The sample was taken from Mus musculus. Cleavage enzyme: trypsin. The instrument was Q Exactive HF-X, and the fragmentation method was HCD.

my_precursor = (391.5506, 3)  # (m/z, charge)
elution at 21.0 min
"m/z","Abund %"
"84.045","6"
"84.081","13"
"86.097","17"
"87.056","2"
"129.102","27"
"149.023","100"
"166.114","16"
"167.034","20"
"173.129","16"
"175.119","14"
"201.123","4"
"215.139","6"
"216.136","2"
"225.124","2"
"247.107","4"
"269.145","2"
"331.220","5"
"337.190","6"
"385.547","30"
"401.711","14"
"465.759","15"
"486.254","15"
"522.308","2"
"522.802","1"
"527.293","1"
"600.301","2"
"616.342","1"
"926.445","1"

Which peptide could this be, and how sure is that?
1) ELKENLDRR | high

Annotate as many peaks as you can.
84.045 -> Imm-E-H2O; 84.081 -> Imm-K-NH3; 86.097 -> Imm-L/I; 87.056 -> Imm-N; 166.114 -> y_2++; 175.119 -> y_1; 215.139 -> a_2; 225.124 -> b_2-H2O; 331.220 -> y_2; 337.190 -> y_5++; 385.547 -> precursor-H2O+++; 401.711 -> y_6++; 465.759 -> y_7++

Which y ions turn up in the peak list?
y1, y2, y5, y6 and y7.